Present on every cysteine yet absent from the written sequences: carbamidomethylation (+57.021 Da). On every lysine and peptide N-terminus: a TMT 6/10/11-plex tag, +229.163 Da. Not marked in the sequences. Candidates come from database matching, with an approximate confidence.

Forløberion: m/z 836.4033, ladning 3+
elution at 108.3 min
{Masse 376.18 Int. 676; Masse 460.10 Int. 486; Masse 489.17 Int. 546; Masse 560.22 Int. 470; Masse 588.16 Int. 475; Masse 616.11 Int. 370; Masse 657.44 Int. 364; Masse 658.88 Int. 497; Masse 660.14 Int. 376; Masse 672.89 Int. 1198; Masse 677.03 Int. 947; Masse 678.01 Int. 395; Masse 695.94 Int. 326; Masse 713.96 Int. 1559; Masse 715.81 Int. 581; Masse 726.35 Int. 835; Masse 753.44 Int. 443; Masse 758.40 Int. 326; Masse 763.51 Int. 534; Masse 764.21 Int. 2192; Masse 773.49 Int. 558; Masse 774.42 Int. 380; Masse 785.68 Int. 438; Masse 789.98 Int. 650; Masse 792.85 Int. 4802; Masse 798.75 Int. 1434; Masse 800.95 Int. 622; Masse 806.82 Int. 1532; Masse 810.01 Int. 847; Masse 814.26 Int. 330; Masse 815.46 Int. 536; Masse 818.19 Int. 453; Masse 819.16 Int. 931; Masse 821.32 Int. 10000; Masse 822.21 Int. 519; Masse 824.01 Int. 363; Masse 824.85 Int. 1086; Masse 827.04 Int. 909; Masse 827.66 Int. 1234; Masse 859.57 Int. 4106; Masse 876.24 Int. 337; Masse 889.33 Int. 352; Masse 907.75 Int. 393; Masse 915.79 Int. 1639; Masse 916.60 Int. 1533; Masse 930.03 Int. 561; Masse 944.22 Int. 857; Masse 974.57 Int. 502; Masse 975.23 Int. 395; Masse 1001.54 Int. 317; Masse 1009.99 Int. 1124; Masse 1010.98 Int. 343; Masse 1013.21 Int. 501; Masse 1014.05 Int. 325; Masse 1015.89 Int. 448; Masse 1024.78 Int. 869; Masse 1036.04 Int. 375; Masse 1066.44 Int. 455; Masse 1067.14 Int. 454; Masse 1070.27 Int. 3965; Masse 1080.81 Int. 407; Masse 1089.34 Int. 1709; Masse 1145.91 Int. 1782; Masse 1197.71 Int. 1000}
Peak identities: 460.10 (y(4)); 672.89 (b(10) 2+); 859.57 (b(13) 2+ +QNM); 915.79 (b(14) 2+ +L); 1024.78 (b(16) 2+ +GC); 1089.34 (b(17) 2+ +E); 1145.91 (b(18) 2+ +L)
Shortlist:
- DLTSDDVQQLQNMLGCELQA - highly likely, 90%
Modifications: only the fixed ones | Elemental formula: C100[13C]4H172N27[15N]O39S2 | Calculated monoisotopic mass: 2506.1882 Da | Mass error: -0.1 ppm | Explained intensity: 18% | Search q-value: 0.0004 | Neutral mass: 2506.188 Da | Peptide ends: one end was not made by the enzyme | Order not fixed by the main ion series: D1-L10, Q11-M13, G15-C16, Q19-A20

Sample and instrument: Biological source: Mus musculus. enzyme=trypsin. Dissociation method: CID. The fragment scans are low resolution (about ±0.5 m/z).